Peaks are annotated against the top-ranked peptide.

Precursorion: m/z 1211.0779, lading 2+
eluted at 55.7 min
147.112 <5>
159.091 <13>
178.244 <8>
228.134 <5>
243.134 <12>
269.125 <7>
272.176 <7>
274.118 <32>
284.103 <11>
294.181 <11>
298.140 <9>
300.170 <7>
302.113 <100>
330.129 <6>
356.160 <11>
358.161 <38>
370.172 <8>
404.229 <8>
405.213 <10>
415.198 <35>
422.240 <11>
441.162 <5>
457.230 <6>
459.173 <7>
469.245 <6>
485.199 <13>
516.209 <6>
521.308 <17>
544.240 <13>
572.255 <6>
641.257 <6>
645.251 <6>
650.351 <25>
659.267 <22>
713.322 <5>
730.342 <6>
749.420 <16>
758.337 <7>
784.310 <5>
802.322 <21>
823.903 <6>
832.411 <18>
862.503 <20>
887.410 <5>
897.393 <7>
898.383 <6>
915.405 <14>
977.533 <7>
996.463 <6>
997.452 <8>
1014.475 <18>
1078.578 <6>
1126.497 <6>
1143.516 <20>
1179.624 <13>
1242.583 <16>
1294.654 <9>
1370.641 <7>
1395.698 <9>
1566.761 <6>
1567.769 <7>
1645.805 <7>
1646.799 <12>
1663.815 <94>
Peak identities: {"y1": 147.112, "y2": 294.181, "y3": 422.240, "y4": 521.308, "y5": 650.351, "y6": 749.420, "y7": 862.503, "y8": 977.533, "y9": 1078.578, "y10": 1179.624, "y11": 1294.654, "y12": 1395.698, "y14": 1566.761, "y15": 1663.815, "y15(2+)": 832.411, "b2": 302.113, "b3": 415.198, "b4": 544.240, "b5": 659.267, "b6": 758.337, "y3-18": 404.229, "y3-17": 405.213, "y15-18": 1645.805, "y15-17": 1646.799, "y15-17(2+)": 823.903, "b2-18": 284.103, "b5-18": 641.257, "a2": 274.118, "a6": 730.342, "internal VQ": 228.134, "internal LE": 243.134, "internal PGN": 269.125, "internal WL-28": 272.176, "internal WL": 300.170, "internal LED": 358.161, "internal PGNT": 370.172, "internal LEDV": 457.230, "internal PGNTD": 485.199, "immonium W": 159.091, "y14+i": 1567.769}
Peptide: DWLEDVPGNTDTTDLVEVQFK
Posterior probability: 99%
Calculated monoisotopic mass: 2420.1384 Da
Precursor error: +1.2 ppm
Share of listed intensity explained: 76%
Bonds covered: 18 of 20
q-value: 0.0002
Observed mass: 2420.141 Da
Specificity: one end was not made by the enzyme
Stretches of unproven order: D1-W2, G8-N9

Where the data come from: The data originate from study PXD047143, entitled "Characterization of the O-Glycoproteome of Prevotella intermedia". The sample material stems from Prevotella intermedia ATCC 25611 = DSM 20706. Protein cleavage by trypsin. Measured on Orbitrap Fusion Lumos (HCD).